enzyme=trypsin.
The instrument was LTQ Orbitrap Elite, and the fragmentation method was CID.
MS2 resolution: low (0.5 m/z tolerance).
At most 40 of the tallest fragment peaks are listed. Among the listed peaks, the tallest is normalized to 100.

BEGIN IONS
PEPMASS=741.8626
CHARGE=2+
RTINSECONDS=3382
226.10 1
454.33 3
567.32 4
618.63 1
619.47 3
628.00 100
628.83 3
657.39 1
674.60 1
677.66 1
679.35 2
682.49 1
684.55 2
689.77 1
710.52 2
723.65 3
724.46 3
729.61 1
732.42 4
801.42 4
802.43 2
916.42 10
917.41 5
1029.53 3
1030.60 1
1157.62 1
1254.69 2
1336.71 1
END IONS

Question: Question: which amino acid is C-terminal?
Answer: Residue: lysine (K).

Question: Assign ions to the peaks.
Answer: 657.39: y5 | 801.42: y7 +GS | 916.42: y8 +D | 1029.53: y9 +I | 628.00: y11(2+) +PQ | 454.33: b4 | 567.32: b5 +I | 682.49: b6 +D | 1336.71: b12 | 802.43: y7 M+1 | 917.41: y8 M+1 | 1030.60: y9 M+1

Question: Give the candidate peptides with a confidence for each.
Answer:
1. DLPQIDGSSM(ox)YLK, 0.99

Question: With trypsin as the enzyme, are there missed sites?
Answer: Zero missed sites.